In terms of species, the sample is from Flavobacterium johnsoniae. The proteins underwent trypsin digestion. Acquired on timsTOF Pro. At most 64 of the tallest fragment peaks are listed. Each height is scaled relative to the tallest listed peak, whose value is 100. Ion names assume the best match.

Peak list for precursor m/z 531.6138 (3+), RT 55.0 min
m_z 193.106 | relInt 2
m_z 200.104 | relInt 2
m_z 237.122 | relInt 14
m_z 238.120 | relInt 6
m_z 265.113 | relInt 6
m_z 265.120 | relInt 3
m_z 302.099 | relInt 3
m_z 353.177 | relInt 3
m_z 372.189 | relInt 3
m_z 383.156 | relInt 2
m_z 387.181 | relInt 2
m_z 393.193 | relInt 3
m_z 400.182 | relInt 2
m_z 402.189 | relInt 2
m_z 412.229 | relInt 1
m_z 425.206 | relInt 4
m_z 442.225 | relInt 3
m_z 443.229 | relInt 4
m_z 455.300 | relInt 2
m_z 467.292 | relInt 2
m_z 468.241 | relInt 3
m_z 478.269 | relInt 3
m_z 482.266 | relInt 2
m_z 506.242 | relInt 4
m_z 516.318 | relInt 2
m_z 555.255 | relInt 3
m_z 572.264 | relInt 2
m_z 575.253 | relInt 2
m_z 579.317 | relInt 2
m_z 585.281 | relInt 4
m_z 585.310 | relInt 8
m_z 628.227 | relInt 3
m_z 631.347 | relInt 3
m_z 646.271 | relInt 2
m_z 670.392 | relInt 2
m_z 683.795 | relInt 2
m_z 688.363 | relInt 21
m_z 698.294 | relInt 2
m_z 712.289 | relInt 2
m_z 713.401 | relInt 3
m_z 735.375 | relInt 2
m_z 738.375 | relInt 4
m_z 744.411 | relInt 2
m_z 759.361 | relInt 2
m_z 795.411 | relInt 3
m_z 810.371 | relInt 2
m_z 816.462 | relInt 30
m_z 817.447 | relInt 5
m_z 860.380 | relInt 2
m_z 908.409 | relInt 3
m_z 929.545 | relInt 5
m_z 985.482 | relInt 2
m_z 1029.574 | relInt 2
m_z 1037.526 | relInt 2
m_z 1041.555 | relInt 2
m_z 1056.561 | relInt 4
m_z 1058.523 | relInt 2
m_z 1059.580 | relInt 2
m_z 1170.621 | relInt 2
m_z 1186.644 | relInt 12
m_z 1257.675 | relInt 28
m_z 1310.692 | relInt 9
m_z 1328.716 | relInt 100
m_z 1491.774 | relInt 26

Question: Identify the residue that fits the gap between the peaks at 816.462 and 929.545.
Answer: Difference 113.083, in line with leucine or isoleucine (L/I) (residue mass 113.084).

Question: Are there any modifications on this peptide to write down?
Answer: Nope.

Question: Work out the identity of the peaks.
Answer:
200.10: internal-AQ
237.12: a2
265.12: b2
302.10: internal-GDE
400.18: internal-AAQE
516.32: y4
585.31: y10-NH3++
631.35: y5
646.27: b6-H2O
688.36: y6
759.36: b7-H2O
816.46: y7
929.55: y8
1041.56: y9-NH3
1186.64: y10
1257.68: y11
1310.69: y12-H2O
1328.72: y12
1491.77: y13

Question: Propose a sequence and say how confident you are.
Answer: TYAAQELKGDELVR [99%]

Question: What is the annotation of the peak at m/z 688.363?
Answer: m/z 688.363 represents y6, namely the last 6 residues (GDELVR), charge 1+.

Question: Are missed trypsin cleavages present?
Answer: 1 in total, after K8.

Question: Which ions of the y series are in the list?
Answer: y4, y5, y6, y7, y8, y10, y11, y12 and y13.